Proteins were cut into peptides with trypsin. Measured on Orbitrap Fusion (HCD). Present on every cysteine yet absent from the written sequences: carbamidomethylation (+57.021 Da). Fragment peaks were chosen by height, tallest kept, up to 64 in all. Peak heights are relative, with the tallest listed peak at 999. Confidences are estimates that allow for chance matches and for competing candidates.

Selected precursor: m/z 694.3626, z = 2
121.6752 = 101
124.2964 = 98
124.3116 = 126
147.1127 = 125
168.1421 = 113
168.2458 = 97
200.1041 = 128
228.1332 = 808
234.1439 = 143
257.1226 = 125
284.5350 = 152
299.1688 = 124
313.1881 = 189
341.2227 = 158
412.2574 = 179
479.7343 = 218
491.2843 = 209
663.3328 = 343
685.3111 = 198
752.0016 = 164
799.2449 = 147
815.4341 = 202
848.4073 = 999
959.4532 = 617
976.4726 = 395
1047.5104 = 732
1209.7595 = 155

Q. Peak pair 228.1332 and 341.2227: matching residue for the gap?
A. The residue mass of leucine or isoleucine (L/I) is 113.0841, which matches the gap of 113.0895.

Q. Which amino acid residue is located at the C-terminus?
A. Lysine (K).

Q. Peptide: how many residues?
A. Peptide length = 15 residues.

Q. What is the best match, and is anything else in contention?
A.
  GAVLAQGQGDGTVSK [0.99]

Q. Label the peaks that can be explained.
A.
147.11,y1
234.14,y2
491.28,y5
663.33,y7
848.41,y9
976.47,y10
1047.51,y11
228.13,b3
341.22,b4
412.26,b5
959.45,y10-NH3
479.73,y10-H2O(2+)
200.10,internal AQ
313.19,internal LAQ